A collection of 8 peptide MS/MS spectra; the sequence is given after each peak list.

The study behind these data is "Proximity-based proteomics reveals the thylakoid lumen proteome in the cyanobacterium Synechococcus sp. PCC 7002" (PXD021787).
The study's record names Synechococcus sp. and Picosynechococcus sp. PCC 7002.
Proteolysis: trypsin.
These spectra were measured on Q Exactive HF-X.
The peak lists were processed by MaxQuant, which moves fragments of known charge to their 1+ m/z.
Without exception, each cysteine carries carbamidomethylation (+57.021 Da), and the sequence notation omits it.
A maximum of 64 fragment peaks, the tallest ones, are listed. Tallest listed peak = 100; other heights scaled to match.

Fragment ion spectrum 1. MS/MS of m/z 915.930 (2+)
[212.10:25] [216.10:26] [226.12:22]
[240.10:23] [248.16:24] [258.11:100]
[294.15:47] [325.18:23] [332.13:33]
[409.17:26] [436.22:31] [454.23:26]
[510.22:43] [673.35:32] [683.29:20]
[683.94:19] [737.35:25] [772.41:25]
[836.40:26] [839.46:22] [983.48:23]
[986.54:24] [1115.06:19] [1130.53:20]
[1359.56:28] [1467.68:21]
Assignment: EGALTNDFFVNLTDM[Oxidation]K (near certain)
PTMs: oxidation on M15 | Cleavages seen: 8 of 15 | Residues the ladder does not order: E1-A3, L4-D7, N11-L12, M15-K16
Fragment ions: 216.10 (internal TN); 240.10 (b3-H2O); 258.11 (b3); 294.15 (y2); 409.17 (y3); 454.23 (b5-H2O); 510.22 (y4); 673.35 (y6-CH4SO); 683.29 (b7-H2O); 737.35 (y6); 772.41 (y7-CH4SO); 836.40 (y7); 983.48 (y8); 1130.53 (y9)

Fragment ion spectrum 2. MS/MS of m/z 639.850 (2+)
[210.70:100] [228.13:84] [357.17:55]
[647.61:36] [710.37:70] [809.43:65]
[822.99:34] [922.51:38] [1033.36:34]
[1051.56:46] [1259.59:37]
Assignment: LNEIVGNHGIGR (very likely)
PTMs: none | Cleavages seen: 4 of 11 | Residues the ladder does not order: L1-N2, G6-R12
Fragment ions: 228.13 (b2); 357.17 (b3); 710.37 (y7); 809.43 (y8); 922.51 (y9); 1051.56 (y10)

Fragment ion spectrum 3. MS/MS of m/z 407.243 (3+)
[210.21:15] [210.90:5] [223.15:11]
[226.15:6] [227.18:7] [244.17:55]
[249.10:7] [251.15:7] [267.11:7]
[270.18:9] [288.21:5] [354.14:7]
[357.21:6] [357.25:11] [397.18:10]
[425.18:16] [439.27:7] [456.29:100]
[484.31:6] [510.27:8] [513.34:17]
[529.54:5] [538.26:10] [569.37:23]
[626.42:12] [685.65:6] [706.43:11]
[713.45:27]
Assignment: IIASEHIPALR (near certain)
PTMs: none | Cleavages seen: 5 of 10 | Residues the ladder does not order: A3-E5, P8-A9, L10-R11
Fragment ions: 227.18 (b2); 288.21 (y2); 354.14 (internal SEH); 425.18 (internal ASEH); 439.27 (y4-NH3); 456.29 (y4); 569.37 (y5); 706.43 (y6)

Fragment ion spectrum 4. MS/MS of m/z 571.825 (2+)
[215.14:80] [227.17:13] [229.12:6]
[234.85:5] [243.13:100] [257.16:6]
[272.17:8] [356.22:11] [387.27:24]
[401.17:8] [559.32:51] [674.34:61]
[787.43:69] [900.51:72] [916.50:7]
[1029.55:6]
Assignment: LEILDGDIVR (near certain)
PTMs: none | Cleavages seen: 6 of 9 | Residues the ladder does not order: G6-D7, I8-R10
Fragment ions: 215.14 (a2); 227.17 (internal IL); 229.12 (internal LD); 243.13 (b2); 257.16 (y2-NH3); 356.22 (b3); 387.27 (y3); 401.17 (internal LDGD); 559.32 (y5); 674.34 (y6); 787.43 (y7); 900.51 (y8); 1029.55 (y9)

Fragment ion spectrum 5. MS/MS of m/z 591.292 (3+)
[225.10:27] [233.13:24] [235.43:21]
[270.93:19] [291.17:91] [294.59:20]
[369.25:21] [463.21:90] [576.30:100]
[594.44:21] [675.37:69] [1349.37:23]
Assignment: IPYDHSQQQVLGDGSK (very likely)
PTMs: none | Cleavages seen: 4 of 15 | Residues the ladder does not order: I1-Q9, G12-D13, G14-K16
Fragment ions: 225.10 (internal HS); 291.17 (y3); 463.21 (y5); 576.30 (y6); 675.37 (y7)

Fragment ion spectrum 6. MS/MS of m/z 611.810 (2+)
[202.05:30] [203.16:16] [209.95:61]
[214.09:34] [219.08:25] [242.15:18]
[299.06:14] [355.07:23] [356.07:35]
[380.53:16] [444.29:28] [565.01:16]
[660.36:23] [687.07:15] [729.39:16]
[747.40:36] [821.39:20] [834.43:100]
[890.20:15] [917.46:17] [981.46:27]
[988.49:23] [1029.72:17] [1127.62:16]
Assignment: AVAM[Oxidation]SSTDGLVR (very likely)
PTMs: oxidation on M4 | Cleavages seen: 5 of 11 | Residues the ladder does not order: A1-A3, T7-D8, G9-R12
Fragment ions: 242.15 (b3); 444.29 (y4); 660.36 (y6); 729.39 (y7-H2O); 747.40 (y7); 834.43 (y8); 917.46 (y9-CH4SO); 981.46 (y9)

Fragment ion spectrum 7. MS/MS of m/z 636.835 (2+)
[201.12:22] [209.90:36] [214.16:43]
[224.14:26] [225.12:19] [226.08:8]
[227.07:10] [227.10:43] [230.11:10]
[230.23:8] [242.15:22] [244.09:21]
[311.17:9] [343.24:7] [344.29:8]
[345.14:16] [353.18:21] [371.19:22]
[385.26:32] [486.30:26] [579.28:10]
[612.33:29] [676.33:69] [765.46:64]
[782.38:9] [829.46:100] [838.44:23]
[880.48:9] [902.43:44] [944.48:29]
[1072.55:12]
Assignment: VTQDPM[Oxidation]VTPLR (near certain)
PTMs: oxidation on M6 | Cleavages seen: 4 of 10 | Residues the ladder does not order: V1-T2, Q3-D4, P5-V7, P9-R11
Fragment ions: 201.12 (b2); 311.17 (b3-H2O); 345.14 (internal TQD); 385.26 (y3); 486.30 (y4); 765.46 (y7-CH4SO); 829.46 (y7); 880.48 (y8-CH4SO); 1072.55 (y9)

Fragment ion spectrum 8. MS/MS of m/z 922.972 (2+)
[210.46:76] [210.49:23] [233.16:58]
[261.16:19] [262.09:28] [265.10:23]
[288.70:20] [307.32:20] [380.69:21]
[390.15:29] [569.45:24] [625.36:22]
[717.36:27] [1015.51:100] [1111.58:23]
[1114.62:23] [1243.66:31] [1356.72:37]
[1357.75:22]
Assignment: M[Oxidation]NQVLEVLEDALAVER (very likely)
PTMs: oxidation on M1 | Cleavages seen: 4 of 15 | Residues the ladder does not order: M1-N2, V4-L5, V7-R16
Fragment ions: 262.09 (b2); 390.15 (b3); 1114.62 (y10); 1243.66 (y11)